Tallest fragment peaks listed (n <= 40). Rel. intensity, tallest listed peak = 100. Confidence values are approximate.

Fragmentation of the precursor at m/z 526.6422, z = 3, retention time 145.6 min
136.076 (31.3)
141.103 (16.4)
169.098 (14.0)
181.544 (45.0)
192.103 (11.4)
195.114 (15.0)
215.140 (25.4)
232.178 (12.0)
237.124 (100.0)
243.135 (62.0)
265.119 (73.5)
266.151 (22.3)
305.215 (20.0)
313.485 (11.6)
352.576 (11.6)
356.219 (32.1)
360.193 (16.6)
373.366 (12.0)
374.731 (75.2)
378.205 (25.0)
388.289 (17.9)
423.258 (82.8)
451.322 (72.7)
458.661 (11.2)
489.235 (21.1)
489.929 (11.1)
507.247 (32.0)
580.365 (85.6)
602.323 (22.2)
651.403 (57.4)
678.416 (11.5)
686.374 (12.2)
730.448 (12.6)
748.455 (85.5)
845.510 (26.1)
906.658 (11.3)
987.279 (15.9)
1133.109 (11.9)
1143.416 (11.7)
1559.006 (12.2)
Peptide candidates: {"TYIELLPPAEK(tmtpro)": 0.99}
Molecular formula: C68[13C]7H121N13[15N]2O21
Theoretical neutral mass: 1576.9037 Da
Matched intensity: 82%
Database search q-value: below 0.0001
Observed mass: 1576.905 Da
Order taken from the database: T1-Y2
Matched peaks:
136.076 → imm. Y
141.103 → internal-PA-CO
169.098 → internal-PA
195.114 → internal-PP
215.140 → internal-IE-CO
237.124 → a2
243.135 → internal-IE
265.119 → b2
266.151 → internal-PPA
305.215 → intact tag
356.219 → internal-IEL
360.193 → b3-H2O
374.731 → y4(2+)
378.205 → b3
423.258 → y5(2+)
451.322 → y1
489.235 → b4-H2O
507.247 → b4
580.365 → y2
602.323 → b5-H2O
651.403 → y3
730.448 → y4-H2O
748.455 → y4
845.510 → y5

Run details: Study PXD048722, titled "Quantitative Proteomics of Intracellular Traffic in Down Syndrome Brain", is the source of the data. Origin (species): Mus musculus. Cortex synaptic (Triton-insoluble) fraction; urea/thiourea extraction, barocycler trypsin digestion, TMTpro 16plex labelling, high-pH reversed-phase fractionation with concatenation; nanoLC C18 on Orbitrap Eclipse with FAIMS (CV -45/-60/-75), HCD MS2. Sample details: strain: Ts65Dn x B6C3F1 offspring; material: cerebral cortex synaptic fraction; extract: Triton-insoluble synaptic fraction. The protease used was trypsin.